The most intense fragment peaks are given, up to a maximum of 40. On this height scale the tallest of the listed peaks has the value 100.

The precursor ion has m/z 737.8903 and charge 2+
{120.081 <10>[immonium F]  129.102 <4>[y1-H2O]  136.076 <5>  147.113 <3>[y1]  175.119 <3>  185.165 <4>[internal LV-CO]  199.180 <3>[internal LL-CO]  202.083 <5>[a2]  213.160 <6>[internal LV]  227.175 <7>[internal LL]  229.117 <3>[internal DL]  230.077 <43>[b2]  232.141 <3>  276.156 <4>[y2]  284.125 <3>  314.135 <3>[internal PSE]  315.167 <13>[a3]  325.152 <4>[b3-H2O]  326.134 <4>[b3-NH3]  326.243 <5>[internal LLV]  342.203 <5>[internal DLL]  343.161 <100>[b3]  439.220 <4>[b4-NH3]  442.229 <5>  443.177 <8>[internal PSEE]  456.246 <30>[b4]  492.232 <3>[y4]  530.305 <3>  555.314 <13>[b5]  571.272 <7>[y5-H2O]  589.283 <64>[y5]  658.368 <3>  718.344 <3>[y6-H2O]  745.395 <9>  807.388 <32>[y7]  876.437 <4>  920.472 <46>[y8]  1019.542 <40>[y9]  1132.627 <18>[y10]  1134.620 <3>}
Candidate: NDLLVIAFPSEEK
Estimated probability: 99%
Modified residues: none; Calculated monoisotopic mass: 1473.7715 Da; Intensity explained: 92%; Bond coverage: 9 of 12; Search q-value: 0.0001; Residues whose order the peaks leave open: N1-D2, A7-F8, S10-E11

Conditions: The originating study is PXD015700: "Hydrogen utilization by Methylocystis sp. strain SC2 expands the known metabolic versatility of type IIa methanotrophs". The biological material was derived from Methylocystis hydrogenophila. Sample conditions: strain: SC2; material: cells. Digestion: trypsin. Analysis was carried out on Q Exactive.